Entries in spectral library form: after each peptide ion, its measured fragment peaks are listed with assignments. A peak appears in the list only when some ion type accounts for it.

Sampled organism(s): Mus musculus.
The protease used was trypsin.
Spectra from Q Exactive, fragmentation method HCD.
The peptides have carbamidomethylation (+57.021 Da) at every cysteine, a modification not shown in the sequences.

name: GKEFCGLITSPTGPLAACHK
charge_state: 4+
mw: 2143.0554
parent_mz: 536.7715
853.435 999 = y8+
526.274 757 = y10++
129.102 683 = y1-H2O+
586.279 660 = y5+
171.113 607 = int. GL
954.480 571 = y9+
515.242 560 = y4+
792.374 549 = b7+
796.409 486 = y7+
398.711 341 = y7++
120.081 320 = imm. F
444.205 304 = y3+
1051.536 299 = y10+
199.108 281 = int. PT
284.171 173 = y2+
679.285 172 = b6+
199.180 171 = int. LI-CO
227.175 162 = int. LI
331.141 148 = b6-H2O++
186.124 136 = b2+
699.362 129 = y6+
517.264 111 = y10-H2O++
620.310 110 = y12++
181.098 106 = int. PT-H2O
143.081 106 = int. AA
298.098 105 = int. CH
427.218 96 = y8++
266.162 95 = y2-H2O+
477.748 84 = y9++
133.043 80 = imm. C(cam)
185.093 79 = int. SP
$$$$
Confidence in the match: 99%

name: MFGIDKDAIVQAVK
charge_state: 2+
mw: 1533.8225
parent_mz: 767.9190
251.121 999 = a2+
336.137 864 = b3+
147.113 519 = y1+
129.102 477 = y1-H2O+
279.116 466 = b2+
130.086 341 = y1-NH3+
1086.616 314 = y10+
991.491 307 = b9+
843.494 296 = y8+
120.081 263 = imm. F
317.218 260 = y3+
544.348 260 = y5+
246.181 249 = y2+
143.118 239 = int. GI-CO
878.409 222 = b8+
299.172 207 = int. VQA
445.276 203 = y4+
1090.560 196 = b10+
728.471 182 = y7+
971.592 167 = y9+
244.129 160 = int. DK
1256.715 152 = y12+
428.250 152 = y4-NH3+
421.228 144 = a4+
433.208 133 = int. FGID
228.133 129 = int. VQ
300.156 116 = int. DAI
427.266 109 = y4-H2O+
628.862 103 = y12++
807.370 96 = b7+
657.430 91 = y6+
399.221 84 = int. DAIV
702.396 84 = y13++
430.191 80 = int. DKDA
205.097 79 = int. FG
171.113 76 = int. GI
527.322 41 = y5-NH3+
200.103 38 = int. QA
692.344 37 = b6+
398.241 36 = int. VQAV
486.296 33 = y9++
359.158 33 = int. DKD
963.497 31 = a9+
564.244 30 = b5+
1289.648 30 = b12+
449.218 29 = b4+
$$$$
Confidence in the match: 99%

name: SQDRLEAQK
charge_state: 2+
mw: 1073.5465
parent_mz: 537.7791
129.102 999 = y1-H2O+
147.113 291 = y1+
729.350 243 = b6+
800.389 230 = b7+
130.086 204 = y1-NH3+
928.446 148 = b8+
900.453 115 = a8+
258.145 108 = y2-NH3+
701.357 88 = a6+
772.393 62 = a7+
487.226 40 = b4+
529.270 33 = p-NH3++
600.310 31 = b5+
859.467 28 = y7+
129.114 24 = imm. R
842.432 24 = y7-NH3+
216.099 23 = b2+
346.210 17 = y3+
275.175 17 = y2+
$$$$
Confidence in the match: 99%

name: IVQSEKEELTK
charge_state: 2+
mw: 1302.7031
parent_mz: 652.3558
185.165 999 = a2+
129.102 748 = y1-H2O+
963.499 687 = y8+
147.113 426 = y1+
1074.542 365 = y9-NH3+
213.160 327 = b2+
537.772 325 = y9-NH3++
1091.550 315 = y9+
130.086 287 = y1-NH3+
537.279 265 = y9-H2O++
876.472 228 = y7+
619.331 225 = y5+
248.161 222 = y2+
595.817 218 = y10++
747.429 177 = y6+
1073.550 157 = y9-H2O+
258.145 147 = int. EK
546.286 129 = y9++
943.478 77 = b8+
228.134 77 = int. VQ
215.140 71 = int. LT
601.322 69 = y5-H2O+
240.135 68 = int. EK-H2O
230.149 66 = y2-H2O+
945.491 63 = y8-H2O+
490.286 63 = y4+
216.098 61 = int. QS
361.243 61 = y3+
472.277 57 = y4-H2O+
482.252 57 = y8++
500.269 52 = int. KEEL
197.129 49 = int. LT-H2O
1190.635 47 = y10+
473.239 45 = y8-H2O++
$$$$
Confidence in the match: 99%

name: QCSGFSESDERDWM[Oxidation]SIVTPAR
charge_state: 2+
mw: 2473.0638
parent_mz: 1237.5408
1205.543 999 = p-CH4SO++
1229.035 257 = p-NH3++
706.866 227 = y12-CH4SO++
1012.557 163 = y9-CH4SO+
175.119 114 = y1+
343.209 109 = y3+
1228.537 108 = p-H2O++
738.867 101 = y12++
1398.532 98 = b12+
326.183 68 = y3-NH3+
427.228 68 = y4-NH3+
1412.719 62 = y12-CH4SO+
807.892 52 = y14-CH4SO++
444.256 51 = y4+
743.437 48 = y7+
1076.545 46 = y9+
1381.507 45 = b12-NH3+
980.334 43 = b9-H2O+
543.321 39 = y5+
656.408 37 = y6+
642.345 37 = y11-CH4SO++
1380.499 35 = b12-H2O+
289.094 17 = b2+
563.184 15 = b5-NH3+
674.343 15 = y11++
120.081 14 = imm. F
729.860 13 = y12-H2O++
158.092 13 = y1-NH3+
998.343 13 = b9+
839.898 13 = y14++
416.119 12 = b4-NH3+
$$$$
Confidence in the match: 99%

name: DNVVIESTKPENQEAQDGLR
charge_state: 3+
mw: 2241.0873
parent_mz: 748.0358
1256.587 999 = y11+
230.077 994 = b2+
329.145 494 = b3+
217.082 302 = int. ES
345.224 302 = y3+
428.213 144 = b4+
659.348 139 = y6+
230.150 121 = int. TK
1030.489 106 = y9+
788.390 99 = y7+
907.943 95 = y16++
212.067 94 = b2-H2O+
199.072 92 = int. ES-H2O
202.083 85 = a2+
243.134 82 = int. IE
301.150 80 = a3+
851.413 74 = y15++
692.841 74 = y12++
628.801 73 = y11++
213.050 73 = b2-NH3+
175.119 70 = y1+
1239.564 69 = y11-NH3+
957.484 68 = y17++
212.139 68 = int. TK-H2O
185.165 56 = int. VI-CO
213.159 53 = int. VI
787.379 48 = y14++ 13C
215.139 46 = int. IE-CO
1159.522 44 = y10+
411.194 42 = b4-NH3+
588.310 42 = y5+
842.895 41 = y15-NH3++
786.879 40 = y14++
571.291 37 = y5-NH3+
899.435 35 = y8-NH3+
842.395 34 = y15-H2O++
$$$$
Confidence in the match: 99%